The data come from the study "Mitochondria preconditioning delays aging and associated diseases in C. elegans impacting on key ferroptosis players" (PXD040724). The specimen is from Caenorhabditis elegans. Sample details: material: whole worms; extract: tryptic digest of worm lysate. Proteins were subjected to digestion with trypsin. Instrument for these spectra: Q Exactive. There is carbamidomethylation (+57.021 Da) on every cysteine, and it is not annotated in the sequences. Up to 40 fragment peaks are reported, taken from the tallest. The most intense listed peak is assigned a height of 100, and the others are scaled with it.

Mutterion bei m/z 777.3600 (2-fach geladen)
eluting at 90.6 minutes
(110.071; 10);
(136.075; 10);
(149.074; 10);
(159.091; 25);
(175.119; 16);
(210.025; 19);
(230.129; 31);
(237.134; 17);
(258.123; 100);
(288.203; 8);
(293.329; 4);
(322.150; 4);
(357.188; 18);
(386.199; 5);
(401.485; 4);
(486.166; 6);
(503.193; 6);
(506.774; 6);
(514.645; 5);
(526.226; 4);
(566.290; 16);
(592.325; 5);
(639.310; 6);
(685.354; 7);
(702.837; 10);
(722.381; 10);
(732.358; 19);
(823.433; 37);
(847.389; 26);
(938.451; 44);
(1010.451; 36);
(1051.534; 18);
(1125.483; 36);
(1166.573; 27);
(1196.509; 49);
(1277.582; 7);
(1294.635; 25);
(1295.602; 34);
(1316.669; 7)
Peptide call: MQQDIDTGVYDRI (fairly high)
Modifications: none
Precursor mass error: -8.8 ppm
Bond coverage: 8 of 12
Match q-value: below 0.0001
Protein match: Very long-chain fatty acid transport protein (acs-22, Q18916)
Protein's organism: Caenorhabditis elegans
Observed mass: 1552.705 Da
Peak labels: imm Y = 136.075 | y2 = 288.203 | y3-NH3 = 386.199 | b4-NH3 = 486.166 | b4 = 503.193 | y4 = 566.290 | y11-NH3++ = 639.310 | y12-H2O++ = 702.837 | y6 = 722.381 | y7 = 823.433 | y8 = 938.451 | y9 = 1051.534 | y10 = 1166.573 | y11-NH3 = 1277.582 | y11 = 1294.635
Probable second peptide in the scan: WAVADYDSNGALDR (2+, m/z 776.85): y1 = 175.119 | b2 = 258.123 | y7 = 732.358 | y8 = 847.389 | y9 = 1010.451 | y10 = 1125.483 | y11 = 1196.509